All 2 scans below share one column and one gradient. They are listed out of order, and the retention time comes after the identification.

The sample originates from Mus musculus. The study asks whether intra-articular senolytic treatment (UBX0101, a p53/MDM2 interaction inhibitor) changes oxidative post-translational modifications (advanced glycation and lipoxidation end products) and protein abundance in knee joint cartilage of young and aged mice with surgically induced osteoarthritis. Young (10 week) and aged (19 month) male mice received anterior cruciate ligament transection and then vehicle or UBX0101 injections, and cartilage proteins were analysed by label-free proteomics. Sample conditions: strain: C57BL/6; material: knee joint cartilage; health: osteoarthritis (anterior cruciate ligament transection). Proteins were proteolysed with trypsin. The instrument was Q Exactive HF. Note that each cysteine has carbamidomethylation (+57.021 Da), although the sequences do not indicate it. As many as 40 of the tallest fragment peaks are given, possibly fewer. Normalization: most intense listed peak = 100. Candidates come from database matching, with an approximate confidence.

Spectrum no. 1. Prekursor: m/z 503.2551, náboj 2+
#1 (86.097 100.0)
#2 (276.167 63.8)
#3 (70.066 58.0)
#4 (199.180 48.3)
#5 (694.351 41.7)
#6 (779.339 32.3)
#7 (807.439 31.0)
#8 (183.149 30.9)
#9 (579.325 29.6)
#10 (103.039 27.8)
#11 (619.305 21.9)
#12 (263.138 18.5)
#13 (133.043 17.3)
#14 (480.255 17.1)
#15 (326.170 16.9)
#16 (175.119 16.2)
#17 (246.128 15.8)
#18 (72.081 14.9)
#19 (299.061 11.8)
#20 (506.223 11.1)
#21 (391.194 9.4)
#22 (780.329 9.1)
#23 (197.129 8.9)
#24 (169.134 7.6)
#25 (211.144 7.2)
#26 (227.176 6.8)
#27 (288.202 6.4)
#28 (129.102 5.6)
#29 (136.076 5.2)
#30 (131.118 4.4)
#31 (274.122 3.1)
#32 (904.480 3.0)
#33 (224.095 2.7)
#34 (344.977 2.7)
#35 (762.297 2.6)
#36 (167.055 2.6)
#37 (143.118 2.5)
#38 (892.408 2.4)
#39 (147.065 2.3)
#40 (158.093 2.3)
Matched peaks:
* 175.12 = y1 +R
* 276.17 = y2 +T
* 391.19 = y3 +D
* 506.22 = y4 +D
* 619.31 = y5 +L
* 779.34 = y6 +C
* 227.18 = b2 +LL
* 158.09 = y1-NH3
* 199.18 = a2
* 246.13 = internal-LC-CO
* 274.12 = internal-LC
* 86.10 = immonium L/I
* 133.04 = immonium C(cam)
Proposed peptide: LLCLDDTR, very high
RT (min): 29.4

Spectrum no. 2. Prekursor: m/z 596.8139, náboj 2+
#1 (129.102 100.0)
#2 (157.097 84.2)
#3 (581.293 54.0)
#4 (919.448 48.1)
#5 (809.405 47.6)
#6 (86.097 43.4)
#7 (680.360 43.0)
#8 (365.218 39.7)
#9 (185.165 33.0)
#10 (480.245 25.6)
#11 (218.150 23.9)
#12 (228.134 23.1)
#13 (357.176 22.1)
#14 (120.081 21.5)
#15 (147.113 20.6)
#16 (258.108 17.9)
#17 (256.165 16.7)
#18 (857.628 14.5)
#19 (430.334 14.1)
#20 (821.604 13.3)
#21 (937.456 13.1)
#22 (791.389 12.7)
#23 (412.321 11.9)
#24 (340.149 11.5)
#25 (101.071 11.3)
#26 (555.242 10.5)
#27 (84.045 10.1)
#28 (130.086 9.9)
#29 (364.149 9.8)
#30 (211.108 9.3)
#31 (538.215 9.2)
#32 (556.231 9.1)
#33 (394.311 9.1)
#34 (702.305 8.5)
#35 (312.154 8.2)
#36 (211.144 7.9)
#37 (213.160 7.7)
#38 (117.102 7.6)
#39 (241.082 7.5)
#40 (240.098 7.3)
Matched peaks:
* 147.11 = y1 +K
* 218.15 = y2 +A
* 365.22 = y3 +F
* 480.25 = y4 +D
* 581.29 = y5 +T
* 680.36 = y6 +V
* 809.41 = y7 +E
* 937.46 = y8 +Q
* 157.10 = b1 +[Carbamyl]-L
* 256.17 = b2 +V
* 130.09 = y1-NH3
* 791.39 = y7-H2O
* 919.45 = y8-H2O
* 129.10 = a1
* 228.13 = internal-VQ
* 240.10 = internal-QE-H2O
* 258.11 = internal-QE
* 357.18 = internal-VQE
* 364.15 = internal-TDF
* 84.05 = immonium E-H2O
* 86.10 = immonium L/I
* 101.07 = immonium Q
* 120.08 = immonium F
Proposed peptide: [Carbamyl]-LVQEVTDFAK, high
RT (min): 54.7